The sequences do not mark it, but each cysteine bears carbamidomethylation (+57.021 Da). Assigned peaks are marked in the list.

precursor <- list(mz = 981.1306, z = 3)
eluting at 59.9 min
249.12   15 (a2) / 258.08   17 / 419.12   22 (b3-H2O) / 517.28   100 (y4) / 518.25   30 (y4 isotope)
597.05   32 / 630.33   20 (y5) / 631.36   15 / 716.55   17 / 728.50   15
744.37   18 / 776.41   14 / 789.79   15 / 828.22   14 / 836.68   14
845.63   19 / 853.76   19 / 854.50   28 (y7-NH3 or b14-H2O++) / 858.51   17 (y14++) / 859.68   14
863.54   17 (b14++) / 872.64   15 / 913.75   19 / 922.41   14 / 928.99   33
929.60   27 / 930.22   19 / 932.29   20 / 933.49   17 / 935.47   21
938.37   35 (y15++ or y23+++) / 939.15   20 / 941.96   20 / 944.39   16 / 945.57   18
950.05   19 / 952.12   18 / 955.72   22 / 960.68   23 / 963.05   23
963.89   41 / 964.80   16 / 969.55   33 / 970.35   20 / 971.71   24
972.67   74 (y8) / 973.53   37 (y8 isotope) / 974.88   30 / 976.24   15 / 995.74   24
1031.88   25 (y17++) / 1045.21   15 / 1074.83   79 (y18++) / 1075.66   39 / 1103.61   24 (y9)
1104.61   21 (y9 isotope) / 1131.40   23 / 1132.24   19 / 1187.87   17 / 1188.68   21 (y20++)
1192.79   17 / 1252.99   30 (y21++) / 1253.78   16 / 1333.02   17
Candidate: EFCENLSADCREN[Deamidated]VIMTQILPCIK
Estimated confidence: 30%
Competing matches: EFCENLSADCRENVIMTQILPCIK as its M+1 isotope 25%; EFCENLSADCRENVIMTQ[Deamidated]ILPCIK 25%

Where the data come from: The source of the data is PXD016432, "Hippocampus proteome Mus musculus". Sample origin: Mus musculus. The peptides come from proteins digested with trypsin. Instrument: Orbitrap Fusion ETD, HCD. Fragment m/z values are accurate only to about 0.5.